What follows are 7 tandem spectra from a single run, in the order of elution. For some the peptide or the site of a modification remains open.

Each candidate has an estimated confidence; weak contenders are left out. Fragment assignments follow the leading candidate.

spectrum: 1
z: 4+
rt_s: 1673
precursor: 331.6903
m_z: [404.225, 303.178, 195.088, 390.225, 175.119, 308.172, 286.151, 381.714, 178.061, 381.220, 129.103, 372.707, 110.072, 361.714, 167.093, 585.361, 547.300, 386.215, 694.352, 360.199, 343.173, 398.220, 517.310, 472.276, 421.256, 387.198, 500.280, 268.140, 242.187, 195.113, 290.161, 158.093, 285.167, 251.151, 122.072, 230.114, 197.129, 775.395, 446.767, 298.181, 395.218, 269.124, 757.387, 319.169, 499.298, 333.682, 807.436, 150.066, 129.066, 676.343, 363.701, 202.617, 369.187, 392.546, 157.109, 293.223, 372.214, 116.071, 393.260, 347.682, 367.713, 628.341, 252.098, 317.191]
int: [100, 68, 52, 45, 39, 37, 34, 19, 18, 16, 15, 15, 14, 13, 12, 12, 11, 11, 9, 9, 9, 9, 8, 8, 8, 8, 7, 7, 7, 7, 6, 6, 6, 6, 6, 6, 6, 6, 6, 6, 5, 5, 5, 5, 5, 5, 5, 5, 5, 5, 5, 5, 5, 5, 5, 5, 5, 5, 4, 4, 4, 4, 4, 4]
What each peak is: 175.119 -> y1 | 303.178 -> y2 | 404.225 -> y3 | 202.617 -> y3++ | 517.310 -> y4 | 775.395 -> y6 | 308.172 -> b3 | 421.256 -> b4 | 807.436 -> b7 | 157.109 -> y1-H2O | 158.093 -> y1-NH3 | 285.167 -> y2-H2O | 286.151 -> y2-NH3 | 386.215 -> y3-H2O | 387.198 -> y3-NH3 | 499.298 -> y4-H2O | 500.280 -> y4-NH3 | 628.341 -> y5-H2O | 757.387 -> y6-H2O | 290.161 -> b3-H2O | 395.218 -> b7-H2O++ | 393.260 -> a4 | 167.093 -> int. GH-CO | 195.088 -> int. GH | 230.114 -> int. TQ | 242.187 -> int. LK | 251.151 -> int. HL | 110.072 -> immonium H
Leading candidate: IGHLKEEITQR
Estimated confidence: 0.99
Modifications: none; Protein: Kinesin-like protein KIF6 (KIF6, Q6ZMV9); Taxon: Homo sapiens; Stretches of unproven order: I1-H3

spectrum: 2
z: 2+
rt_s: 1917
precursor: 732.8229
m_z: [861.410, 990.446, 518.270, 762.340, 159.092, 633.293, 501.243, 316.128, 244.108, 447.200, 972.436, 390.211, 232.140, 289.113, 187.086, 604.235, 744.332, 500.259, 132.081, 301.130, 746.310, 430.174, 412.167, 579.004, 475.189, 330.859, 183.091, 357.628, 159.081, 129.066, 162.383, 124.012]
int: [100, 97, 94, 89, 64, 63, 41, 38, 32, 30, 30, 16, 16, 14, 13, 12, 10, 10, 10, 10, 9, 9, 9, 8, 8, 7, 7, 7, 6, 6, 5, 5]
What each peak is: 232.140 -> y2 | 390.211 -> y4 | 518.270 -> y5 | 633.293 -> y6 | 762.340 -> y7 | 861.410 -> y8 | 990.446 -> y9 | 289.113 -> b4 | 475.189 -> b5 | 604.235 -> b6 | 500.259 -> y5-H2O | 501.243 -> y5-NH3 | 744.332 -> y7-H2O | 972.436 -> y9-H2O | 447.200 -> a5 | 244.108 -> int. GW | 301.130 -> int. GGW | 316.128 -> int. WE | 430.174 -> int. GGWE | 159.092 -> immonium W
Leading candidate: SSGGWEVQ(+0.98)DQGTGR
Estimated confidence: 0.99
Modifications: deamidation on Q8; Protein: Kinesin-like protein KIF6 (KIF6, Q6ZMV9); Taxon: Homo sapiens; Stretches of unproven order: S1-G4, G11-T12, G13-R14

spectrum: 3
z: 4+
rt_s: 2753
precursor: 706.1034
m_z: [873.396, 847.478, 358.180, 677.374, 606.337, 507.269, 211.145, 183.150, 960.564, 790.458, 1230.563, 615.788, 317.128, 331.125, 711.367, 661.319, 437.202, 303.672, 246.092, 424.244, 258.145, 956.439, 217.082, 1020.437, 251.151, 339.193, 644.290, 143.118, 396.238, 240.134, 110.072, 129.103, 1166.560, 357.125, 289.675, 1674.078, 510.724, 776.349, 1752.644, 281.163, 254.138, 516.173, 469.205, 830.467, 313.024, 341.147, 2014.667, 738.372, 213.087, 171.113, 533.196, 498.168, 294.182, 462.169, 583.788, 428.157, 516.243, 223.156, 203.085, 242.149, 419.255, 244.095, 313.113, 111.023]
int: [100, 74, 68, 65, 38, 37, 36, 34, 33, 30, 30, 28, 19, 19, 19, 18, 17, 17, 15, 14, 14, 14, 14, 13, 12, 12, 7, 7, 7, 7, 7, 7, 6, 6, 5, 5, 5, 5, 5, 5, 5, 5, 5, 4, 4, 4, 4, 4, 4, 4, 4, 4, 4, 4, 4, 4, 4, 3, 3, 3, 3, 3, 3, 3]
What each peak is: 661.319 -> y5 | 776.349 -> y6 | 873.396 -> y7 | 437.202 -> y7++ | 1020.437 -> y8 | 510.724 -> y8++ | 1230.563 -> y10 | 615.788 -> y10++ | 251.151 -> b2 | 507.269 -> b4 | 254.138 -> b4++ | 606.337 -> b5 | 303.672 -> b5++ | 677.374 -> b6 | 339.193 -> b6++ | 790.458 -> b7 | 847.478 -> b8 | 424.244 -> b8++ | 960.564 -> b9 | 711.367 -> b13++ | 129.103 -> y1-H2O | 258.145 -> y2-H2O | 644.290 -> y5-NH3 | 956.439 -> y8-CH4SO | 583.788 -> y10-CH4SO++ | 738.372 -> b14-NH3++ | 223.156 -> a2 | 143.118 -> int. VA-CO | 171.113 -> int. VA | 183.150 -> int. PL-CO | 203.085 -> int. MA | 211.145 -> int. PL | 213.087 -> int. PD | 217.082 -> int. SE | 242.149 -> int. IQ | 244.095 -> int. EN | 246.092 -> int. NM | 313.113 -> int. SEN-H2O | 317.128 -> int. NMA | 331.125 -> int. SEN | 341.147 -> int. PDQ | 358.180 -> int. PLM(+15.99) | 462.169 -> int. SENM | 469.205 -> int. PDQQ | 110.072 -> immonium H
Leading candidate: HIQQVALGISENMAVPLM(+15.99)PDQQEEK
Estimated confidence: 0.99
Modifications: oxidation on M18; Protein: Kinesin-like protein KIF6 (KIF6, Q6ZMV9); Taxon: Homo sapiens; Stretches of unproven order: H1-I2, S10-M13, A14-V15, P16-L17, Q21-K25

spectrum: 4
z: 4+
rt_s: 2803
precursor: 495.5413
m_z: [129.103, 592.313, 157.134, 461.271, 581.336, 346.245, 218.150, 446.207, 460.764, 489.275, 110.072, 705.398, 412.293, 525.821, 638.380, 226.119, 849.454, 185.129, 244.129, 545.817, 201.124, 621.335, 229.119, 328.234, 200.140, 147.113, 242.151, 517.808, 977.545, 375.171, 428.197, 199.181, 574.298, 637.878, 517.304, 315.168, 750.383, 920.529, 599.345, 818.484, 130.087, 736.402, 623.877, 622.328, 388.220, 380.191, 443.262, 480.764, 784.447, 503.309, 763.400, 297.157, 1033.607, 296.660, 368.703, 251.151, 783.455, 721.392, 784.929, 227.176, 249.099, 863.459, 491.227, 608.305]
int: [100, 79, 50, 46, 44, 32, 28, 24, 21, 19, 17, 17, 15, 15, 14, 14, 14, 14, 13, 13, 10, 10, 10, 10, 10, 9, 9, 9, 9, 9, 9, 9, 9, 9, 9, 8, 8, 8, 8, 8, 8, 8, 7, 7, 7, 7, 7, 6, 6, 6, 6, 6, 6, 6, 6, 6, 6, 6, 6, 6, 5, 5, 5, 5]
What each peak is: 147.113 -> y1 | 218.150 -> y2 | 346.245 -> y3 | 461.271 -> y4 | 592.313 -> y5 | 296.660 -> y5++ | 705.398 -> y6 | 818.484 -> y7 | 185.129 -> b2 | 412.293 -> b4 | 783.455 -> b7 | 920.529 -> b8 | 460.764 -> b8++ | 1033.607 -> b9 | 517.304 -> b9++ | 581.336 -> b10++ | 637.878 -> b11++ | 129.103 -> y1-H2O | 130.087 -> y1-NH3 | 200.140 -> y2-H2O | 201.124 -> y2-NH3 | 328.234 -> y3-H2O | 443.262 -> y4-H2O | 574.298 -> y5-H2O | 157.134 -> a2 | 199.181 -> int. LL-CO | 227.176 -> int. LL | 229.119 -> int. VE | 242.151 -> int. LQ | 244.129 -> int. DK | 251.151 -> int. HL | 315.168 -> int. DKA | 375.171 -> int. MDK | 380.191 -> int. IEH | 446.207 -> int. MDKA | 110.072 -> immonium H | 517.808 -> b9++ iso1
Leading candidate: ALKVEIEHLQLLMDKAK
Estimated confidence: 0.99
Modifications: none; Protein: Kinesin-like protein KIF6 (KIF6, Q6ZMV9); Taxon: Homo sapiens; Stretches of unproven order: A1-L2, K3-V4, E5-E7

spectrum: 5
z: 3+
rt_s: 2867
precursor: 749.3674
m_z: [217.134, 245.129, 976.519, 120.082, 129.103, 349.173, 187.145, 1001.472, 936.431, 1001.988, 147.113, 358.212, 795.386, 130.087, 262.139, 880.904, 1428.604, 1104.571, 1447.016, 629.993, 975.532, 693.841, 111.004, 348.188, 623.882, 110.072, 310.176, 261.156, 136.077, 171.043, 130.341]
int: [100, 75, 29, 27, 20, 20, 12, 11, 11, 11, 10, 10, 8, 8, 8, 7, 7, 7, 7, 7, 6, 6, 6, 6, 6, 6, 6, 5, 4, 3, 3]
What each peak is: 147.113 -> y1 | 261.156 -> y2 | 348.188 -> y3 | 975.532 -> y8 | 1104.571 -> y9 | 245.129 -> b2 | 358.212 -> b3 | 129.103 -> y1-H2O | 130.087 -> y1-NH3 | 217.134 -> a2 | 110.072 -> immonium H | 120.082 -> immonium F
Leading candidate: PFLQTSDSQHEWSQLLSNK selected as M+1
Estimated confidence: 0.35
Other candidates: PFLQTSDSQHEWSQLLSN(+0.98)K [0.25]; PFLQTSDSQ(+0.98)HEWSQLLSNK [0.20]; PFLQTSDSQHEWSQ(+0.98)LLSNK [0.05]
Protein: Kinesin-like protein KIF6 (KIF6, Q6ZMV9); Taxon: Homo sapiens

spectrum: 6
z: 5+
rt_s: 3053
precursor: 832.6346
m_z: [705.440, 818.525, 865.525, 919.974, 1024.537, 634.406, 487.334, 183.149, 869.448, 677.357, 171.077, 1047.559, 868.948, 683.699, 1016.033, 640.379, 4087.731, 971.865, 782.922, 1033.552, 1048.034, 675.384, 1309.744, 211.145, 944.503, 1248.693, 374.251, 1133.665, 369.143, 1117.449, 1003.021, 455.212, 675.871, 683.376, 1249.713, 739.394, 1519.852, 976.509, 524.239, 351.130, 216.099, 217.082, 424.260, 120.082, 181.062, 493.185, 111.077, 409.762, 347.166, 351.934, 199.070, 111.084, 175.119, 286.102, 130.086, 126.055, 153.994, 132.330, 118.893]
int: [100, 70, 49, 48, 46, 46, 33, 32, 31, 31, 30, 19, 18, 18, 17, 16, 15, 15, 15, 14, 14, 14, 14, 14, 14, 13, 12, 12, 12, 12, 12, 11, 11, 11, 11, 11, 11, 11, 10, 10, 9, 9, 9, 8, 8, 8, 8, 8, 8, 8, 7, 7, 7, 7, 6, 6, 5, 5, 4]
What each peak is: 175.119 -> y1 | 374.251 -> y3 | 487.334 -> y4 | 634.406 -> y5 | 705.440 -> y6 | 818.525 -> y7 | 409.762 -> y7++ | 1133.665 -> y10 | 1248.693 -> y11 | 675.384 -> y12++ | 739.394 -> y13++ | 782.922 -> y14++ | 868.948 -> y16++ | 1024.537 -> y19++ | 217.082 -> b2 | 1016.033 -> y19-NH3++ | 199.070 -> b2-H2O | 286.102 -> b3-H2O | 1117.449 -> b11-NH3 | 1048.034 -> b20-NH3++ | 183.149 -> int. PL-CO | 211.145 -> int. PL | 216.099 -> int. SQ | 455.212 -> int. PLED | 120.082 -> immonium F | 869.448 -> y16++ iso1
Leading candidate: Q(+0.98)SSTSTPLEDSIPKRPVSSIPLTGDSQTDSDIIAFIKAR
Estimated confidence: 0.90
Modifications: deamidation on Q1; Protein: Kinesin-like protein KIF6 (KIF6, Q6ZMV9); Taxon: Homo sapiens; Stretches of unproven order: Q1-S2, S3-I20, P21-T23, G24-D25, S30-I32, K37-A38

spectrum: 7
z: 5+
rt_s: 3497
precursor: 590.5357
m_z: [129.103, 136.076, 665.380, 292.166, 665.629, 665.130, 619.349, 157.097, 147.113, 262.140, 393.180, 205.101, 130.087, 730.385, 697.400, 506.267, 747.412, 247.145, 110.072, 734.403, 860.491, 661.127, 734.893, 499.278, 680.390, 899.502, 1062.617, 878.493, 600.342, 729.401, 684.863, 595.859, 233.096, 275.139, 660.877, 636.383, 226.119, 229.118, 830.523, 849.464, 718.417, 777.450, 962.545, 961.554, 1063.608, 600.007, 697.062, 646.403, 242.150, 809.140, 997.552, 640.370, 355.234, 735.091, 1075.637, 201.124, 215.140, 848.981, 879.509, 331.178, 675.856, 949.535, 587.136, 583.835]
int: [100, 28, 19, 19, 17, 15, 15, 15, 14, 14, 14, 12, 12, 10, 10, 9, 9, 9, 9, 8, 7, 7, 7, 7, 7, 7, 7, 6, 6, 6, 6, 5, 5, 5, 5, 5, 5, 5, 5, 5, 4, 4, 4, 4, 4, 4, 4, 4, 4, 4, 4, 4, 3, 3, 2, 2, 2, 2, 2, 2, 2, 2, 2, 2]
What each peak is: 147.113 -> y1 | 262.140 -> y2 | 393.180 -> y3 | 506.267 -> y4 | 619.349 -> y5 | 747.412 -> y6 | 860.491 -> y7 | 997.552 -> y8 | 499.278 -> y8++ | 684.863 -> y11++ | 734.403 -> y12++ | 809.140 -> y20+++ | 292.166 -> b2 | 697.062 -> b17+++ | 777.450 -> b19+++ | 129.103 -> y1-H2O | 130.087 -> y1-NH3 | 729.401 -> y6-H2O | 730.385 -> y6-NH3 | 675.856 -> y11-H2O++ | 275.139 -> b2-NH3 | 587.136 -> precursor-NH3^5 | 355.234 -> int. LQL | 110.072 -> immonium H | 136.076 -> immonium Y
Leading candidate: YKTMFTRLKALKVEIEHLQLLMDK
Estimated confidence: 0.99
Modifications: none; Protein: Kinesin-like protein KIF6 (KIF6, Q6ZMV9); Taxon: Homo sapiens; Stretches of unproven order: Y1-K2, T3-M4, F5-K12, E14-E16

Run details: The sample comes from Homo sapiens. Protein digestion was performed with trypsin. How were the ions fragmented? By HCD.